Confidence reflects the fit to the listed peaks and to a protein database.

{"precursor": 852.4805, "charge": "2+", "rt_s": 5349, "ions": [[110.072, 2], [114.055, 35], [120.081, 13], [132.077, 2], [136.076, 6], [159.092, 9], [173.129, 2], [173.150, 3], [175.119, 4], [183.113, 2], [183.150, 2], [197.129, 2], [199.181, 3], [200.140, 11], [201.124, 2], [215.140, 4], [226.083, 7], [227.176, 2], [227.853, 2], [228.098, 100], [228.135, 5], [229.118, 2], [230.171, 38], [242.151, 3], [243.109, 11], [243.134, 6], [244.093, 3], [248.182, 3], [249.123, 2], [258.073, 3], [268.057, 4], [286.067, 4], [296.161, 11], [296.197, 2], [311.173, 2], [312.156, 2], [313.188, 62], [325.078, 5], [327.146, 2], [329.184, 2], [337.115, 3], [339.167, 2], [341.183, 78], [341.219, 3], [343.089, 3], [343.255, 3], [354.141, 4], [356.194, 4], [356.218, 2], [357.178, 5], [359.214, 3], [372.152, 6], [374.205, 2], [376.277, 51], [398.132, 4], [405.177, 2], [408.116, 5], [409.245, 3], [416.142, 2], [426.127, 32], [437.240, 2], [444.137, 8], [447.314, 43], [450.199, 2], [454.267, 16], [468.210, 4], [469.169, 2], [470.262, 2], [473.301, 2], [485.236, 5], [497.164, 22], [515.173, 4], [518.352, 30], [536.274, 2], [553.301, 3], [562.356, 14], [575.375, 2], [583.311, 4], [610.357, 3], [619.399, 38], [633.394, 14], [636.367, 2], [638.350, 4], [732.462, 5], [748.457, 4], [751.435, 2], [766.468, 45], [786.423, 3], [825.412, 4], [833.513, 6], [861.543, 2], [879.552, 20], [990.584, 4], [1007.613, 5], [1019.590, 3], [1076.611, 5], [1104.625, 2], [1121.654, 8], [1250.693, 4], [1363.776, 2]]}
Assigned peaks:
- y_1, 376.277
- y_2, 447.314
- y_3, 518.352
- y_4, 619.399
- y_5, 766.468
- y_6, 879.552
- y_7, 1007.613
- y_8, 1121.654
- y_9, 1250.693
- y_10, 1363.776
- b_1, 114.055
- b_2, 228.098
- b_3, 341.183
- b_4, 454.267
- b_5, 583.311
- b_7, 825.412
- y_5-H2O, 748.457
- y_6-H2O, 861.543
- y_7-NH3, 990.584
- y_8-NH3, 1104.625
- b_4-NH3, 437.240
- a_3, 313.188
- internal IL-CO, 199.181
- internal NI-CO, 200.140
- internal LE-CO, 215.140
- internal EN-H2O, 226.083
- internal IL, 227.176
- internal NI, 228.135
- internal QL, 242.151
- internal NQ, 243.109
- internal LE, 243.134
- internal EN, 244.093
- internal FT, 249.123
- internal LEN-H2O, 339.167
- internal NIL, 341.219
- internal ENQ-H2O, 354.141
- internal NQL, 356.194
- internal ILE, 356.218
- internal LEN, 357.178
- internal ENQ, 372.152
- internal NILE, 470.262
- internal LENQ, 485.236
- imm(F), 120.081
- cleaved tag, 230.171
Peptide call: (+42.01)-ANILENQLFTAAK(+229.16)
Estimated confidence: 99%
Other contenders: none
PTMs: acetylation on the N-terminus and a TMT 6/10/11-plex tag on K13
Monoisotopic mass: 1702.9457 Da
Precursor error: +0.5 ppm

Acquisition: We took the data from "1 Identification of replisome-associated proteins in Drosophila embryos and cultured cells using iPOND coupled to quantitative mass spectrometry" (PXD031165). The sample was prepared from Drosophila melanogaster. The sample: extract: iPOND streptavidin pull-down of EdU-labelled nascent chromatin; multiplexed conditions: EdU pulse and thymidine chase replicates. The digesting enzyme was trypsin. The fragments were produced by HCD.